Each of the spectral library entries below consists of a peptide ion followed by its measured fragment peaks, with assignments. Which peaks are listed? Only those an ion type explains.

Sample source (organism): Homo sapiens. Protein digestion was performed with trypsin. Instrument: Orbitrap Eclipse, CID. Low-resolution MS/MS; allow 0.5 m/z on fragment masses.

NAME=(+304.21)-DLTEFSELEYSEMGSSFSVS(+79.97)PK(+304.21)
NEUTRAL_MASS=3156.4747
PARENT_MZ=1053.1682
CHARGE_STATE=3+
548.37   100 = y2, 549.36   24 = y2 13C, 617.43   22 = y3-H3PO4, 697.34   20 = y3-H2O, 715.39   100 = y3, 763.44   13 = b4, 803.51   15 = y5-H3PO4, 814.42   22 = y4, 901.46   38 = y5, 910.45   16 = b5
950.66   20 = y6-H3PO4, 951.64   14 = y6-H3PO4 13C, 968.73   58 = b14++, 997.66   12 = b6, 1126.66   19 = b7, 1127.61   15 = b7 13C, 1135.57   18 = y7, 1136.55   15 = y7 13C, 1239.65   23 = b8, 1240.73   17 = b8 13C
1368.68   25 = b9, 1369.69   32 = y21++, 1531.75   26 = b10, 1532.73   28 = b10 13C, 1747.85   10 = b12, 1748.80   11 = b12 13C
Confidence: 99%

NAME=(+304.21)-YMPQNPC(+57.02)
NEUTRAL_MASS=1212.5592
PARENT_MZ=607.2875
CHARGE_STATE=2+
276.06   51 = y2, 390.13   10 = y3, 468.26   6 = b1, 518.32   5 = y4, 615.28   3 = y5, 746.27   7 = y6, 747.37   1 = y6 13C, 824.44   14 = b4, 825.49   3 = b4 13C, 921.49   7 = b5-NH3
938.47   100 = b5, 939.52   21 = b5 13C
Confidence: 99%

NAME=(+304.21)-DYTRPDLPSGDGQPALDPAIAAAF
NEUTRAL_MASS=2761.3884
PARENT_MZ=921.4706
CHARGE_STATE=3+
660.34   11 = y7, 775.44   26 = y8, 776.38   13 = y8 13C, 840.55   8 = b4, 854.37   38 = b13++, 888.57   11 = y9, 994.73   100 = b16++, 1052.18   61 = b17++, 1056.54   18 = y11, 1057.56   10 = y11 13C
1136.15   19 = b19++, 1192.75   46 = b20++, 1228.33   18 = b21++
Confidence: 99%